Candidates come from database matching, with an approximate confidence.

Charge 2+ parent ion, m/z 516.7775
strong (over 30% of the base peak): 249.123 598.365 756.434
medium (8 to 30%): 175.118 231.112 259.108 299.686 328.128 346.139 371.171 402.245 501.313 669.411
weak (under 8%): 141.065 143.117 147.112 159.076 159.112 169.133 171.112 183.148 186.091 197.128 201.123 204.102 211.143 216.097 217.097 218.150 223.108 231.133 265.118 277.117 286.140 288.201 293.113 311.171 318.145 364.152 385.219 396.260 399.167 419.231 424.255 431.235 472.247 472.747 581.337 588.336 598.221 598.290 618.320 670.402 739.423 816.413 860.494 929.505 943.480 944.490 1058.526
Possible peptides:
1) EFSAPVNLR (prob. 0.99)
Molecular formula: C46H73N13O14 | Theoretical neutral mass: 1031.5400 Da | Intensity explained: 69% | Bond coverage: 7 of 8 | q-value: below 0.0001 | Source protein: Aminopeptidase N (B9G79_06635, A0A1Z3N738)
Assigned peaks: 598.365 = y5, 756.434 = y7, 249.123 = a2, 299.686 = y5++, 346.139 = b3-H2O, 259.108 = b2-H2O, 402.245 = y3, 501.313 = y4, 175.118 = y1, 311.171 = internal PVN, 581.337 = y5-NH3, 277.117 = b2, 169.133 = internal PV-CO, 159.076 = internal SA, 197.128 = internal PV, 385.219 = y3-NH3, 288.201 = y2, 424.255 = internal PVNL, 141.065 = internal SA-H2O, 364.152 = b3

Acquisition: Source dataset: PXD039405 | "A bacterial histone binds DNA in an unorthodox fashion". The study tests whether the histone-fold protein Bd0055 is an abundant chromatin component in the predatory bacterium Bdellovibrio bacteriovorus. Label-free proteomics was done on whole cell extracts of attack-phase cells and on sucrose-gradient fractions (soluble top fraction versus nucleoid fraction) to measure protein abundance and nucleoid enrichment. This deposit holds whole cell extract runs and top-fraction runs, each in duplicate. Experimental condition: organism: Bdellovibrio bacteriovorus; material: cells; extract: whole cell extract; method: Q Exactive, HCD, 120 min gradient. Protein cleavage by trypsin. Which fragmentation method? HCD.